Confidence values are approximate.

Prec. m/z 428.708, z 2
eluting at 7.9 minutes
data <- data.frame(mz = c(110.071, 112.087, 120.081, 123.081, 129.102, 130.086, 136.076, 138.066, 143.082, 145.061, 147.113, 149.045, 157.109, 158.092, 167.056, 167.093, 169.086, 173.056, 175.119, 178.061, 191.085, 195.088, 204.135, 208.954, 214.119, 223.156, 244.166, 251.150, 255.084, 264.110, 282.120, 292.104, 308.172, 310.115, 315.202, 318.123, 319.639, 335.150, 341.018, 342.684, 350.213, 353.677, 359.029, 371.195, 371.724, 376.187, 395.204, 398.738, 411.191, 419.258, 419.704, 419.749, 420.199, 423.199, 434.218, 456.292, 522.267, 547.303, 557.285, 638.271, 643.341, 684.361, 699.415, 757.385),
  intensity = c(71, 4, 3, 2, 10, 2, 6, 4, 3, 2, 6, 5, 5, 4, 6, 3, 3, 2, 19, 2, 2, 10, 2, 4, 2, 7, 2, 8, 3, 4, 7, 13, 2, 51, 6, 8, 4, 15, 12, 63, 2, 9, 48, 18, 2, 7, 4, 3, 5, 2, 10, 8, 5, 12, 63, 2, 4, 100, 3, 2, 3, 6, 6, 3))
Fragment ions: 547.303 y4; 110.071 imm H; 434.218 y3; 342.684 y5^2; 310.115 b3; 175.119 y1; 371.195 y6^2; 335.150 y2; 292.104 b3-18; 423.199 b4; 419.704 precursor-18^2; 195.088 int(GH); 318.123 y2-17; 251.150 int(HL); 223.156 int(HL-28); 282.120 a3; 684.361 y5; 420.199 precursor-17^2; 157.109 y1-18; 522.267 b5; 112.087 imm R-17; 158.092 y1-17; 395.204 a4; 167.093 int(GH-28); 145.061 a2; 308.172 int(GHL); 173.056 b2
Top candidate: DGHLVC[Carbamidomethyl]R [confident]
PTMs: carbamidomethylation on C6
Monoisotopic mass: 855.4021 Da
Share of listed intensity explained: 72%
Precursor neutral mass: 855.401 Da
Order taken from the database: none

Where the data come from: Proteins were proteolysed with trypsin. Fragment spectra were generated by HCD and measured on Orbitrap Exploris 480.